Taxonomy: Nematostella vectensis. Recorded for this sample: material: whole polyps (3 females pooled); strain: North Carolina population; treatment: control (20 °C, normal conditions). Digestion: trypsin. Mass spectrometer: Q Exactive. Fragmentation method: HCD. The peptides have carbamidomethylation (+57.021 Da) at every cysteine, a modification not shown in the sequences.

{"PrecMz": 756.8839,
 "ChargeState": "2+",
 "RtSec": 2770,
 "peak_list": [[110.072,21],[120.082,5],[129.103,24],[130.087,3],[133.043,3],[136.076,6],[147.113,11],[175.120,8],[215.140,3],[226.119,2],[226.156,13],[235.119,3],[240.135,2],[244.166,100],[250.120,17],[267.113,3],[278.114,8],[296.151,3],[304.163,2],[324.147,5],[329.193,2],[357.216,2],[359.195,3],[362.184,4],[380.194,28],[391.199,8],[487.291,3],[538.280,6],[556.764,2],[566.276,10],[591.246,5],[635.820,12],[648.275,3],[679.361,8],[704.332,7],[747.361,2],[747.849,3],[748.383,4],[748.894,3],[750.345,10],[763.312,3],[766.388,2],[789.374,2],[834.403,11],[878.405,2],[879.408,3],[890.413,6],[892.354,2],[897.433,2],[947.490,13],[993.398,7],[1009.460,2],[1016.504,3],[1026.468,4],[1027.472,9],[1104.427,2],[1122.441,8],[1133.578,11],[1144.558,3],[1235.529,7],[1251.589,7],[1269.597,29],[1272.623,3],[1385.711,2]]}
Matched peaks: 147.113 -> y1 | 244.166 -> y2 | 359.195 -> y3 | 487.291 -> y4 | 747.361 -> y6 | 834.403 -> y7 | 947.490 -> y8 | 1133.578 -> y9 | 635.820 -> y10²⁺ | 380.194 -> b3 | 566.276 -> b4 | 679.361 -> b5 | 766.388 -> b6 | 897.433 -> b7 | 1026.468 -> b8 | 1269.597 -> b10 | 129.103 -> y1-H2O | 130.087 -> y1-NH3 | 226.156 -> y2-H2O | 362.184 -> b3-H2O | 748.383 -> b6-H2O | 879.408 -> b7-H2O | 1251.589 -> b10-H2O | 215.140 -> a2 | 538.280 -> a4 | 296.151 -> HW-CO internal | 324.147 -> HW internal | 110.072 -> immonium H
Top hit: LEHWLSMEKDPK
Chance of being right: 0.99
Other candidates: -
Mods: none
Theoretical neutral mass: 1511.7442 Da
Precursor error: +5.9 ppm
Intensity explained: 67%
Bonds covered: 10 of 11
Protein: phosphoenolpyruvate carboxykinase (GTP) (NEMVEDRAFT_v1g166171, A7S417)
Position in protein: 494-505
Protein's organism: Nematostella vectensis
Cleavage: one end was not made by the enzyme